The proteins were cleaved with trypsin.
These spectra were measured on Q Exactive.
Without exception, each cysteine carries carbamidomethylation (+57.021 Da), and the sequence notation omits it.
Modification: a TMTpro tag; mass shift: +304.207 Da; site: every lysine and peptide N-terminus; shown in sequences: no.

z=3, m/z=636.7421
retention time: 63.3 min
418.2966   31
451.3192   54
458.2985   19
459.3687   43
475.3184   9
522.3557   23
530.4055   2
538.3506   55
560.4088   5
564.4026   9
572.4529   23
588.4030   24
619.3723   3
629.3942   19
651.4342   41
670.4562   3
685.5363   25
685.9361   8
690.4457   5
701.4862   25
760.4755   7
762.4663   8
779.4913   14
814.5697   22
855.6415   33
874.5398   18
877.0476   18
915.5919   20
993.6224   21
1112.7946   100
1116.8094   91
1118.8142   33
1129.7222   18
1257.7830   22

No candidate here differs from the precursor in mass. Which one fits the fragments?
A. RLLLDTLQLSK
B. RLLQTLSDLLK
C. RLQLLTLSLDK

It is A, RLLLDTLQLSK.

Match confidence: 0.99
What each peak is:
  538.35 y2
  451.32 y1
  651.43 y3
  1257.78 b8
  993.62 y6
  915.59 b5
  629.39 b8++
  458.30 b5++
  1129.72 b7
  779.49 y4
  685.94 b9++
  762.47 y4-NH3
  670.46 b3-NH3